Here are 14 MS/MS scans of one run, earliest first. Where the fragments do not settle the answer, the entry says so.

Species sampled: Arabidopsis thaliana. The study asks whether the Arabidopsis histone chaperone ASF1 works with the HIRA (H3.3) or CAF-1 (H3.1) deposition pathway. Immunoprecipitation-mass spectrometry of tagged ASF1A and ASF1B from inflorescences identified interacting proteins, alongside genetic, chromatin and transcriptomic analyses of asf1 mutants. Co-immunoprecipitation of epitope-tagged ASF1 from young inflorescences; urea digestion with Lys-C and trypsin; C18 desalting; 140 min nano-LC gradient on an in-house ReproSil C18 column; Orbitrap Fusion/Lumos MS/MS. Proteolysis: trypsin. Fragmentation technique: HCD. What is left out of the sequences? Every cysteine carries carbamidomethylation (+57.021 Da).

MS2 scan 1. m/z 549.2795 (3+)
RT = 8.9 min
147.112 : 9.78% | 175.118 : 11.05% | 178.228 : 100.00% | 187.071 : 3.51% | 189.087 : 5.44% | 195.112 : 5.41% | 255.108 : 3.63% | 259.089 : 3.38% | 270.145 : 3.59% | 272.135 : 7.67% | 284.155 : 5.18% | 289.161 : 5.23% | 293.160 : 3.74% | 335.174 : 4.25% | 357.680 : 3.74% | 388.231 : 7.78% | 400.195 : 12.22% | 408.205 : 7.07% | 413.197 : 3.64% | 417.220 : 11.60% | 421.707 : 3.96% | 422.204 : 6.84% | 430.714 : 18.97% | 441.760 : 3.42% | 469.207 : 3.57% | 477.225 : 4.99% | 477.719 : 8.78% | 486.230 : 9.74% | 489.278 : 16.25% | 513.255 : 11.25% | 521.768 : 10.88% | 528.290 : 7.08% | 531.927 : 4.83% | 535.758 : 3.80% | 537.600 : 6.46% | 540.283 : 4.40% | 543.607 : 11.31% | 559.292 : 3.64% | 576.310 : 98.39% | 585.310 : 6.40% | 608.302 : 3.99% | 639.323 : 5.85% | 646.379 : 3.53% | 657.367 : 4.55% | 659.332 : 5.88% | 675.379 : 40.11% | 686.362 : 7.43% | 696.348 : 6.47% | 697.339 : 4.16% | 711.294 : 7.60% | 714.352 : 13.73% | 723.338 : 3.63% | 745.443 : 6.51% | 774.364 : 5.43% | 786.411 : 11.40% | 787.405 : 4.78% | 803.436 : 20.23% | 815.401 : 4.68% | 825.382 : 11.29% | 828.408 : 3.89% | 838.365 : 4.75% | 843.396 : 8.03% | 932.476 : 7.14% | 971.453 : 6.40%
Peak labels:
175.118,y1 +R
289.161,y2 +N
388.231,y3 +V
489.278,y4 +T
576.310,y5 +S
675.379,y6 +V
803.436,y7 +Q
932.476,y8 +E
400.195,b3 +REN
528.290,b4 +K
585.310,b5 +G
293.160,b5^2+
714.352,b6 +E
357.680,b6^2+
843.396,b7 +E
422.204,b7^2+
971.453,b8 +Q
486.230,b8^2+
272.135,y2-17
657.367,y6-18
786.411,y7-17
284.155,b5-18^2+
696.348,b6-18
825.382,b7-18
413.197,b7-18^2+
477.225,b8-18^2+
477.719,b8-17^2+
686.362,a6
815.401,a7
543.607,prec-17^3+
187.071,GE internal
189.087,ST internal
Match: RENKGEEQVSTVNR
ID confidence: almost certain, 99%
Modified residues: none
Molecular formula: C65H112N24O26
Share of listed intensity explained: 57%
Bonds covered: 11 of 13

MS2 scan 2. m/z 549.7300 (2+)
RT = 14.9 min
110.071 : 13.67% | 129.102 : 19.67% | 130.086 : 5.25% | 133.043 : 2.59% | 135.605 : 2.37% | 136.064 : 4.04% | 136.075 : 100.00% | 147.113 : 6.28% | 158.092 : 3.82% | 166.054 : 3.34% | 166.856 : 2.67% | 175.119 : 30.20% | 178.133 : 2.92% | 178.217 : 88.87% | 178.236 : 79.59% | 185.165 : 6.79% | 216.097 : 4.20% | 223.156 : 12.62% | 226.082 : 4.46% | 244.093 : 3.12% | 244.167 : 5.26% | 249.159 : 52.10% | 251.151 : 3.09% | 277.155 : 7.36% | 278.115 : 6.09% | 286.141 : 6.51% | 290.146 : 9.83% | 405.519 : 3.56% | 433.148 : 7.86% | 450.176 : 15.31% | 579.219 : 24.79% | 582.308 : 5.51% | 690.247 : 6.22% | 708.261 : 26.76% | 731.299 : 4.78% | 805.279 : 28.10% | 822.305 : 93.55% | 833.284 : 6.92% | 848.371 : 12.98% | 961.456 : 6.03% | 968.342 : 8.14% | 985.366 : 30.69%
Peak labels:
175.119,y1 +R
290.146,y2 +D
450.176,y3 +C
579.219,y4 +E
708.261,y5 +E
822.305,y6 +N
985.366,y7 +Y
277.155,b2 +LY
158.092,y1-17
433.148,y3-17
690.247,y5-18
805.279,y6-17
968.342,y7-17
249.159,a2
216.097,NE-28 internal
226.082,NE-18 internal
244.093,NE internal
278.115,YN internal
133.043,C(cam) immonium
136.075,Y immonium
Match: LYNEECDR
ID confidence: almost certain, 99%
Modified residues: only the fixed ones
Molecular formula: C44H67N13O18S
Share of listed intensity explained: 61%
Bonds covered: 7 of 7

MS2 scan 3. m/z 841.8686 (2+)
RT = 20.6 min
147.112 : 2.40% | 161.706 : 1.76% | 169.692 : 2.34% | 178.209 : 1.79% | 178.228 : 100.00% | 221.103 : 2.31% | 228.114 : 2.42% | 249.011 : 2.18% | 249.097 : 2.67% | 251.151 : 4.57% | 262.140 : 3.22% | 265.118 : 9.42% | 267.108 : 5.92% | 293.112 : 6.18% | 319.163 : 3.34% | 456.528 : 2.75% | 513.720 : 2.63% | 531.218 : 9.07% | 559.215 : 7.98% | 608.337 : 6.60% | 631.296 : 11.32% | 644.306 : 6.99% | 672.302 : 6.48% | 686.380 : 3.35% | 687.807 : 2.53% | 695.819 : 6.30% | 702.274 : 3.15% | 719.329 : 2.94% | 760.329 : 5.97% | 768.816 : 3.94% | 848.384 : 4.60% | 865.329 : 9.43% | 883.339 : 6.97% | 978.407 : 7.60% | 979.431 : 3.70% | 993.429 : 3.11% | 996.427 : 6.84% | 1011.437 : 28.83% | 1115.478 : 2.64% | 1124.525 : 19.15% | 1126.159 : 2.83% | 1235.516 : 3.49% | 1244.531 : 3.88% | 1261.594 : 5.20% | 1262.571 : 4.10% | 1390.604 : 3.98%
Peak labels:
147.112,y1 +K
262.140,y2 +D
319.163,y3 +G
719.329,y6 +RDE
848.384,y7 +E
1011.437,y8 +Y
1124.525,y9 +L
1261.594,y10 +H
631.296,y10^2+
1390.604,y11 +E
695.819,y11^2+
760.329,y12^2+ +E
293.112,b2 +YE
559.215,b4 +EH
672.302,b5 +L
1235.516,b9
768.816,b12^2+ +EGD
993.429,y8-18
1244.531,y10-17
265.118,a2
531.218,a4
644.306,a5
249.097,EH-18 internal
251.151,HL internal
267.108,EH internal
Match: YEEHLYERDEGDK
ID confidence: almost certain, 99%
Modified residues: none
Molecular formula: C72H103N19O28
Share of listed intensity explained: 49%
Bonds covered: 11 of 12
Protein: Glutathione S-transferase class-mu 26 kDa isozyme (P08515)
Location: 28-40

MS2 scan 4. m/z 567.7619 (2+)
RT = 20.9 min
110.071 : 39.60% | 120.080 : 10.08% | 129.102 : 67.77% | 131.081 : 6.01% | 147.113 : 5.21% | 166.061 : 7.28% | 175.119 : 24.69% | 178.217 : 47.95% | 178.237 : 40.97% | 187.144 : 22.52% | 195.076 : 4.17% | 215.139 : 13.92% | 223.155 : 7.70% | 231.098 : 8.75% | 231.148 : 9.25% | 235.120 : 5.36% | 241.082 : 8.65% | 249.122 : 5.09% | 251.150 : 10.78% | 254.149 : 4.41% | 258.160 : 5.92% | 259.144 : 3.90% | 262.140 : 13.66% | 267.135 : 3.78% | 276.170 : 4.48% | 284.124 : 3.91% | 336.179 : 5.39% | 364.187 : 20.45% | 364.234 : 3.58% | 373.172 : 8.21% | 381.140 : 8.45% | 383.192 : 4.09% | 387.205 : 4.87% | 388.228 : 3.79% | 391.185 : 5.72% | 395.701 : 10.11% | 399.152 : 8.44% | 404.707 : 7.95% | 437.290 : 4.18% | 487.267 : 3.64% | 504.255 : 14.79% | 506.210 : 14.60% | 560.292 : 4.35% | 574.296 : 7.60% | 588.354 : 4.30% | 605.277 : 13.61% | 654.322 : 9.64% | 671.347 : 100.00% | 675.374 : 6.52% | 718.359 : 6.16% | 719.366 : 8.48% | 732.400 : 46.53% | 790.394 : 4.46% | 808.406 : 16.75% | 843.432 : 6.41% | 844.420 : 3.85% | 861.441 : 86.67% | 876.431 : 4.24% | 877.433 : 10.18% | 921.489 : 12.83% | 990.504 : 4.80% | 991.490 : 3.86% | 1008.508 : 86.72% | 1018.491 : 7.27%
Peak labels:
147.113,y1 +K
262.140,y2 +D
391.185,y3 +E
506.210,y4 +D
605.277,y5 +V
718.359,y6 +L
876.431,y8 +GT
129.102,y1-18
373.172,y3-18
241.082,b2-18
399.152,b4-18
231.098,a2
Match: EEGTLVDEDK
ID confidence: highly likely, 90%
Modified residues: none
Molecular formula: C46H75N11O22
Share of listed intensity explained: 17%
Bonds covered: 7 of 9
Apparently also in the isolation window: TIIHPGEVNR [z=2] - y1 175.119, b2 215.139, y3 388.228, y5 574.296, y6 671.347, y7 808.406, y8 921.489

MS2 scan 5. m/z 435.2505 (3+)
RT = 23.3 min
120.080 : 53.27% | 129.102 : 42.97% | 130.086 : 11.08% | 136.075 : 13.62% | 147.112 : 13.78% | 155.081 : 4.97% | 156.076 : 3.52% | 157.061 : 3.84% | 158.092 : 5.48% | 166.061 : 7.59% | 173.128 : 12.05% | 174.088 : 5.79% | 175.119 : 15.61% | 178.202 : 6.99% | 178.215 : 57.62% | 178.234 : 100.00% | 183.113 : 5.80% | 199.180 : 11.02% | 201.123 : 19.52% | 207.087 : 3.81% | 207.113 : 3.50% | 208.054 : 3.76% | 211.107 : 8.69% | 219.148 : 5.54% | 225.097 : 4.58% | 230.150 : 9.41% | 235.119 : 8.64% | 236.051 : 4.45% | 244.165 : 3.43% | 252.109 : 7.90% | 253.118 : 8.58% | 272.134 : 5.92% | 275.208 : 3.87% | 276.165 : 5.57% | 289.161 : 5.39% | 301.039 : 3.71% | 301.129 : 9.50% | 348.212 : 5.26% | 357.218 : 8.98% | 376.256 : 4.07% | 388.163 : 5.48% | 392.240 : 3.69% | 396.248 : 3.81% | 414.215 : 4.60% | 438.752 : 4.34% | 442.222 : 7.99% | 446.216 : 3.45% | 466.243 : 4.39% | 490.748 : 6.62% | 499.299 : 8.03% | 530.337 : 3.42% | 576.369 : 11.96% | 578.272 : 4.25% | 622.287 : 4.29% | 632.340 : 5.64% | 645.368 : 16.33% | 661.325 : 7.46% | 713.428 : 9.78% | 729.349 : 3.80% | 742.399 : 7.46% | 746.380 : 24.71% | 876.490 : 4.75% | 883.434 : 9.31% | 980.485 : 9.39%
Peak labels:
147.112,y1 +K
275.208,y2 +K
376.256,y3 +T
576.369,y5 +SI
713.428,y6 +H
357.218,y6^2+
876.490,y7 +Y
438.752,y7^2+
129.102,y1-18
130.086,y1-17
348.212,y6-18^2+
174.088,a2
136.075,Y immonium
Match: NSLIYHSITKK
ID confidence: highly likely, 90%
Modified residues: none
Molecular formula: C59H98N16O17
Share of listed intensity explained: 20%
Bonds covered: 6 of 10
Apparently also in the isolation window: VEPPHNLTENR [z=3] - y1 175.119, y2 289.161, y5 632.340, y6 746.380, y7 883.434, y8 980.485

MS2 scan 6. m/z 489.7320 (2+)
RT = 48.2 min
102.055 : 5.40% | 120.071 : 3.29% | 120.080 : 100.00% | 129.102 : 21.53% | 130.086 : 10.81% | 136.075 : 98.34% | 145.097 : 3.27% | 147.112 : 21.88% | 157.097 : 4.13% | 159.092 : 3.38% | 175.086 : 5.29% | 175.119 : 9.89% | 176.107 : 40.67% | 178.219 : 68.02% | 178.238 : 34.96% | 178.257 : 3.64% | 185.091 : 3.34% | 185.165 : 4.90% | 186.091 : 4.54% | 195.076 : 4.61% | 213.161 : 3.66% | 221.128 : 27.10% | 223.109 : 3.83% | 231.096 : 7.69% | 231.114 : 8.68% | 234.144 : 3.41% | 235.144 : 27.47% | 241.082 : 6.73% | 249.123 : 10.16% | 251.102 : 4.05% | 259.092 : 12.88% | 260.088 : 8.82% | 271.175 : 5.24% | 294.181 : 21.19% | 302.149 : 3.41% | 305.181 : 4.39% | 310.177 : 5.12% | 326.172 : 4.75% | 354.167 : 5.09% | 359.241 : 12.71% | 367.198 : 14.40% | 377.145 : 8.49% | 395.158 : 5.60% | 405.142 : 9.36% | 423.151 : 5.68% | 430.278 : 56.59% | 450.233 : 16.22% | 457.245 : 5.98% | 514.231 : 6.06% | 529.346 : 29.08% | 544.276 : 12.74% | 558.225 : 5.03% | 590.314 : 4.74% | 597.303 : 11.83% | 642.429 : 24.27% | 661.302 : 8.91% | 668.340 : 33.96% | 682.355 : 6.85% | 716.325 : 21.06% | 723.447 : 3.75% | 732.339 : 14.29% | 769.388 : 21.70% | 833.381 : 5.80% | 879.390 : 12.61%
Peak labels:
147.112,y1 +K
294.181,y2 +F
457.245,y3 +Y
544.276,y4 +S
716.325,y6 +GD
879.390,y7 +Y
129.102,y1-18
130.086,y1-17
302.149,b3-18
235.144,a2
260.088,GDS internal
423.151,YGDS internal
120.080,F immonium
136.075,Y immonium
Match: VYGDSYFK
ID confidence: almost certain, 99%
Modified residues: none
Molecular formula: C47H63N9O14
Share of listed intensity explained: 38%
Bonds covered: 6 of 7
Apparently also in the isolation window: FTAFM(+15.99)GYK [z=2] - b2 249.123, y2 310.177, y3 367.198, y4 514.231, y5 661.302, y6 732.339, y7 833.381

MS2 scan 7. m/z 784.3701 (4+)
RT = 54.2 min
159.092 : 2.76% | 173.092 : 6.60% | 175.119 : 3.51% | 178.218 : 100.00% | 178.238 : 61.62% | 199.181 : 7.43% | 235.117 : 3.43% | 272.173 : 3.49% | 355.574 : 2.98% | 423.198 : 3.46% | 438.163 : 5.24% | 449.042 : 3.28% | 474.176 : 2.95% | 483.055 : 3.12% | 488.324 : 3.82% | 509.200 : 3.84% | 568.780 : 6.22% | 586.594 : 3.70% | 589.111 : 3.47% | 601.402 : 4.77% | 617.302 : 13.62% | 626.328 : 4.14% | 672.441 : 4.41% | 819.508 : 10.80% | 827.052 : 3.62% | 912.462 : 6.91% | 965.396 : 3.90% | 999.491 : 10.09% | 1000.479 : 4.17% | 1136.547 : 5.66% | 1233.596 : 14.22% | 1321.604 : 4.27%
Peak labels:
626.328,y7
912.462,y10 +ASQ
999.491,y11 +S
1136.547,y12 +H
568.780,y12^2+
1233.596,y13 +P
617.302,y13^2+
474.176,b4
423.198,PGPNG internal
159.092,W immonium
Match: ENETALSGPRPM(+15.99)EWSTVPHSASQGPGPNGK
ID confidence: about even, 60%

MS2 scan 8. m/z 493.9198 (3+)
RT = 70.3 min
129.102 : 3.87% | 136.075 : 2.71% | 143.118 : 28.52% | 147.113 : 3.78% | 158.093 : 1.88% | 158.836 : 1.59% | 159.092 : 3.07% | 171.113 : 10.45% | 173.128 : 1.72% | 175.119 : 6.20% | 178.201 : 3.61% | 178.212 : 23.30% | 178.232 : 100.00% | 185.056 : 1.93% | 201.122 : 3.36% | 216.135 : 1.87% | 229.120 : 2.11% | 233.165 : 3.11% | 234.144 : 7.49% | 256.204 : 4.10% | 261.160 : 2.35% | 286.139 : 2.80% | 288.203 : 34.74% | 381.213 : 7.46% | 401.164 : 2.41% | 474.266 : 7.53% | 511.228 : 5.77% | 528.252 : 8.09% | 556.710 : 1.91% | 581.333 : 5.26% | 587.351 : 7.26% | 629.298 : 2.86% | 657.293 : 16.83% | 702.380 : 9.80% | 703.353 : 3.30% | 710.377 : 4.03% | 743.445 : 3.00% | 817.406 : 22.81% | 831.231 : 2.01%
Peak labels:
147.113,y1 +K
234.144,y2 +S
381.213,y3 +F
581.333,y5 +SL
710.377,y6 +E
528.252,b4
657.293,b5 +E
129.102,y1-18
216.135,y2-18
511.228,b4-17
629.298,a5
Match: QRQDEIESLFSK
ID confidence: almost certain, 99%
Modified residues: none
Molecular formula: C63H102N18O23
Share of listed intensity explained: 18%
Bonds covered: 7 of 11
Apparently also in the isolation window: GLDDIADIR [z=2] - b2 171.113, y1 175.119, b3 286.139, y2 288.203, b4 401.164, y4 474.266, y5 587.351, y6 702.380, y7 817.406

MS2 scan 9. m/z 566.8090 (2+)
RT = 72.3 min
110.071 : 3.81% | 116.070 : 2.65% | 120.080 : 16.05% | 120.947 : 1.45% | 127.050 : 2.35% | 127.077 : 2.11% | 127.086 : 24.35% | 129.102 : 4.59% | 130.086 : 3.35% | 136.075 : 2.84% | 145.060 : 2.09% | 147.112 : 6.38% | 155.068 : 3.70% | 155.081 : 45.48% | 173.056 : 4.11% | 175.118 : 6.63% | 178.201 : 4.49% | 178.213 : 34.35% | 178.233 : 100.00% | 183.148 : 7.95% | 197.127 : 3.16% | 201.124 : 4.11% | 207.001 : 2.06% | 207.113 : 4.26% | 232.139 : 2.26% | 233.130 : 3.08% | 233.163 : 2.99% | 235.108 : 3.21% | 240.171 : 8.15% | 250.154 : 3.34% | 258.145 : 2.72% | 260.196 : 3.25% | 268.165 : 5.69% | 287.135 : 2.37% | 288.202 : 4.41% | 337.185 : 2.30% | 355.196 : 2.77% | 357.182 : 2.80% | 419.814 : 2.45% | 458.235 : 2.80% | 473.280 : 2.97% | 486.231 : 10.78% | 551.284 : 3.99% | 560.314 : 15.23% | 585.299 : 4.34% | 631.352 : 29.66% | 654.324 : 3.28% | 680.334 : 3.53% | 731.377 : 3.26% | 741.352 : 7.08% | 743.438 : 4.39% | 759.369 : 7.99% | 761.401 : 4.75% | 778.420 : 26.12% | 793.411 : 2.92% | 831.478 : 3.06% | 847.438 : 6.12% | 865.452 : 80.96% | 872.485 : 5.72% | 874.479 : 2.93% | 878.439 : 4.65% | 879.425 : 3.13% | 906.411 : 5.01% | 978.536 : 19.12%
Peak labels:
175.118,y1 +R
232.139,y2 +G
473.280,y4 +QL
560.314,y5 +S
631.352,y6 +A
778.420,y7 +F
865.452,y8 +S
978.536,y9 +I
155.081,b2 +GP
268.165,b3 +I
355.196,b4 +S
761.401,y7-17
847.438,y8-18
250.154,b3-18
337.185,b4-18
127.086,a2
240.171,a3
201.124,IS internal
207.113,SF-28 internal
235.108,SF internal
287.135,ASQ internal
120.080,F immonium
Match: GPISFASQLGR
ID confidence: almost certain, 99%
Modified residues: none
Molecular formula: C50H81N15O15
Share of listed intensity explained: 52%
Bonds covered: 8 of 10
Apparently also in the isolation window: RAEEVSSFIEFQEK [z=3] - y1 147.112, b4 486.231, y4 551.284, b5 585.299, y6 793.411

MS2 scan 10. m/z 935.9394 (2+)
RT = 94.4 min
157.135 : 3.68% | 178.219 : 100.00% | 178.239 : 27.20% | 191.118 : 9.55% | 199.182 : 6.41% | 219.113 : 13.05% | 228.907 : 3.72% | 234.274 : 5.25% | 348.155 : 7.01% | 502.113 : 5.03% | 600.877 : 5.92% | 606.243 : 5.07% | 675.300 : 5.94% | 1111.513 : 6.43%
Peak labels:
1111.513,y9
219.113,b2 +FA
348.155,b3 +E
191.118,a2
Match: FAEINNAYEVLSDEEK
ID confidence: about even, 60%

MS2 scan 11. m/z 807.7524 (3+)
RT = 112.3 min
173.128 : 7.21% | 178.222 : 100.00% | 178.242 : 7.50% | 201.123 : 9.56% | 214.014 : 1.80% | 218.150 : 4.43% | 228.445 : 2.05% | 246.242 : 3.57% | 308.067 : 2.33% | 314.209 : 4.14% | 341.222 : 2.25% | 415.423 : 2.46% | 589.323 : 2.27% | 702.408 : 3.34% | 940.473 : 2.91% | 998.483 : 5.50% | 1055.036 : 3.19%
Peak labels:
218.150,y2 +AK
589.323,y6
702.408,y7 +I
940.473,y16^2+
201.123,b2 +SL
314.209,b3 +L
173.128,a2
Match: SLLLDCLYNRDEQVIANSVAK
ID confidence: highly likely, 90%
Modified residues: only the fixed ones
Molecular formula: C104H173N29O35S
Share of listed intensity explained: 21%
Bonds covered: 6 of 20

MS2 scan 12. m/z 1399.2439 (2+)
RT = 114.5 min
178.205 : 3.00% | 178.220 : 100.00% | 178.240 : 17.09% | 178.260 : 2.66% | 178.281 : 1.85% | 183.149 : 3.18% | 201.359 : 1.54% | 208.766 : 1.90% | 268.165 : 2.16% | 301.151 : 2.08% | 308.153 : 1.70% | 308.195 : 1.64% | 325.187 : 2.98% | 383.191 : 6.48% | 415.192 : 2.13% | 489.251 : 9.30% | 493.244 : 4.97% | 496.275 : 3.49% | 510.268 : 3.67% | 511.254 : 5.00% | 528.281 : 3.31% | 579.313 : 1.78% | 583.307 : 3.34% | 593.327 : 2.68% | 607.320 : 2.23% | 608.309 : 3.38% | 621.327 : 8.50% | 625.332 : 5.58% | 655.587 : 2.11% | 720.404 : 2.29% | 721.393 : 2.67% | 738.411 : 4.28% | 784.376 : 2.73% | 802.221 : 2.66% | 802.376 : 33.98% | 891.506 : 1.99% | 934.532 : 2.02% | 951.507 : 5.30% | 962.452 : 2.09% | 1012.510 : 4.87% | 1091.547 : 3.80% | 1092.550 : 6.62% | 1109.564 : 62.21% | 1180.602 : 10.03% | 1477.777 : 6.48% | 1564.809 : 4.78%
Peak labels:
489.251,y4
802.376,y7 +PSE
1012.510,y9 +PI
1109.564,y10 +P
1180.602,y11 +A
1477.777,y14 +PTV
1564.809,y15 +S
528.281,b6
625.332,b7 +P
738.411,b8 +I
934.532,b10 +PV
784.376,y7-18
1091.547,y10-18
1092.550,y10-17
510.268,b6-18
511.254,b6-17
607.320,b7-18
608.309,b7-17
720.404,b8-18
721.393,b8-17
268.165,PVA internal
301.151,GAAT internal
308.195,PIP internal
325.187,NPI internal
383.191,PVAD internal
496.275,PVADI internal
583.307,PVADIS internal
593.327,PIPVAD internal
621.327,PPIPSE internal
Match: IGAATNPIPVADISPTVAPPIPSEPMNK
ID confidence: highly likely, 90%
Modified residues: none
Molecular formula: C125H205N31O39S
Share of listed intensity explained: 58%
Bonds covered: 11 of 27

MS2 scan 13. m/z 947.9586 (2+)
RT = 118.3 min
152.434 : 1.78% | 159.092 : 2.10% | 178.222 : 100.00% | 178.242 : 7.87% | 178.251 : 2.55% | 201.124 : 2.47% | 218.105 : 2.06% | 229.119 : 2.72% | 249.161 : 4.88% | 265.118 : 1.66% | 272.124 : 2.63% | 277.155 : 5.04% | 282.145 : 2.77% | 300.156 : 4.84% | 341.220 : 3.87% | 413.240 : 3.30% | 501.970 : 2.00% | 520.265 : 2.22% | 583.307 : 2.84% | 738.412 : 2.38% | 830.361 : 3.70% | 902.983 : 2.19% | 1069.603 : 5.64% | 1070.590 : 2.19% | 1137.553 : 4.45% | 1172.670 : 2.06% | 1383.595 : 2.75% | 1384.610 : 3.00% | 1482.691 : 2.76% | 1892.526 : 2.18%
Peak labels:
1482.691,y12
229.119,b2 +EV
300.156,b3 +A
413.240,b4 +L
282.145,b3-18
201.124,a2
Match: EVALVNEMNEYDDLLK
ID confidence: highly likely, 90%
Modified residues: none
Molecular formula: C82H131N19O30S
Share of listed intensity explained: 10%
Bonds covered: 3 of 15

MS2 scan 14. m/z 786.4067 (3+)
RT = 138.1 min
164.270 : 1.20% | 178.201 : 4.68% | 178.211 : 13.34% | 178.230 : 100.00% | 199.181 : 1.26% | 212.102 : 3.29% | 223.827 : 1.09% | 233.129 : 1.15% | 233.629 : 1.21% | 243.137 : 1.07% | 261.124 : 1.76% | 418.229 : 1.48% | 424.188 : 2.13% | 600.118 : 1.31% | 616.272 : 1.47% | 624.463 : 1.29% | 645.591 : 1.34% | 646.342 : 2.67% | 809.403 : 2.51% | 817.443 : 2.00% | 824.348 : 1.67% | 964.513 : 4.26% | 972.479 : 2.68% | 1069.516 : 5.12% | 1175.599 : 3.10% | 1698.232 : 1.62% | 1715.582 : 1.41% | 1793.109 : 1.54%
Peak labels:
418.229,y4
646.342,y6 +ID
809.403,y7 +Y
972.479,y8 +Y
1069.516,y9 +P
817.443,b7
964.513,b8 +F
1175.599,b10 +PN
Match: KFELGLEFPNLPYYIDGDVK
ID confidence: highly likely, 90%
Modified residues: none
Molecular formula: C113H165N23O32
Share of listed intensity explained: 14%
Bonds covered: 8 of 19
Protein: Glutathione S-transferase class-mu 26 kDa isozyme (P08515)
Location: 45-64